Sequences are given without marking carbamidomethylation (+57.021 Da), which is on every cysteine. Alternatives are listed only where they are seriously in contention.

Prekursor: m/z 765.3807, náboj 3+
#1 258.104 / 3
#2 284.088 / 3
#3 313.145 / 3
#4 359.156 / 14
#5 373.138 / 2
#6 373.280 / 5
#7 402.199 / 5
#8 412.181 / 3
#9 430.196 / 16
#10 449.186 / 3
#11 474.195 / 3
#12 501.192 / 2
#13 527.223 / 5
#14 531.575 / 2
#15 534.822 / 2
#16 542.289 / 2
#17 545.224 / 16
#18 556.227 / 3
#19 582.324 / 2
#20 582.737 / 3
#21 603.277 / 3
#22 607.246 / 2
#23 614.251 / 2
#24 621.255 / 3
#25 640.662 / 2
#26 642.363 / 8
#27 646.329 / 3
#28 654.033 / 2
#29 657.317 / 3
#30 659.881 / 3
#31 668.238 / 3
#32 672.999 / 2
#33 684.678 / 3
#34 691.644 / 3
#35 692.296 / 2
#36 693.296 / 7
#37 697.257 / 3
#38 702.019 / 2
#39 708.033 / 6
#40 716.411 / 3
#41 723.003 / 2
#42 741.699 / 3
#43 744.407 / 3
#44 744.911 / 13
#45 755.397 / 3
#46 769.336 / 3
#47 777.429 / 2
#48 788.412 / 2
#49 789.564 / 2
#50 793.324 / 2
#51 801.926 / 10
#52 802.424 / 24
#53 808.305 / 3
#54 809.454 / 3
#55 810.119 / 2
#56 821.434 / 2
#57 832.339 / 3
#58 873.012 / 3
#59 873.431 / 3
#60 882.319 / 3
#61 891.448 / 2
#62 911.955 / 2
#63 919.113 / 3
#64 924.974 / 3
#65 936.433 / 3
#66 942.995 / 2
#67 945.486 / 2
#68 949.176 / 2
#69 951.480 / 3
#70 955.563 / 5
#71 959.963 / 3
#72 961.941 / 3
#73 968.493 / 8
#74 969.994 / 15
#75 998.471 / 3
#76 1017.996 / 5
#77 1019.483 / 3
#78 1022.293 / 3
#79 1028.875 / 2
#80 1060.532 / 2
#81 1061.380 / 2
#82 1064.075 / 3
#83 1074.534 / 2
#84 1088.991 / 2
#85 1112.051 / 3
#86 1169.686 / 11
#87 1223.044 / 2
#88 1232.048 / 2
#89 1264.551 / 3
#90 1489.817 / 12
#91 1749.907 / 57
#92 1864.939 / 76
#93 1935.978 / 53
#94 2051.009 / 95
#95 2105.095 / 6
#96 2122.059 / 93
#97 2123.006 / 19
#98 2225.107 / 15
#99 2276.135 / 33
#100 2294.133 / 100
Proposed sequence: ATADADFDGNFTINAKPGDILK
Match probability: 0.99
Modified residues: none | Calculated mass: 2293.1226 Da | Precursor mass error: -1.0 ppm | Intensity explained: 64% | Backbone bonds with an ion: 12 of 21 | Residues whose order the peaks leave open: G9-F11, N14-D19, I20-K22
Peak assignments: 359.156 = b4; 373.138 = internal ADAD; 373.280 = y3; 402.199 = a5; 412.181 = b5-H2O; 430.196 = b5; 534.822 = y10++; 545.224 = b6; 692.296 = b7; 741.699 = y21+++; 744.407 = y14++; 801.926 = y15++; 955.563 = y9; 968.493 = y18++; 1112.051 = y21++; 1169.686 = y11; 1749.907 = y16; 1864.939 = y17; 1935.978 = y18; 2051.009 = y19; 2122.059 = y20; 2294.133 = parent

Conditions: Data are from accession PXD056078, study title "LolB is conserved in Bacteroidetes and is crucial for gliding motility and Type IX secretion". Sample origin: Flavobacterium johnsoniae. Digest: trypsin. Acquired on timsTOF Pro.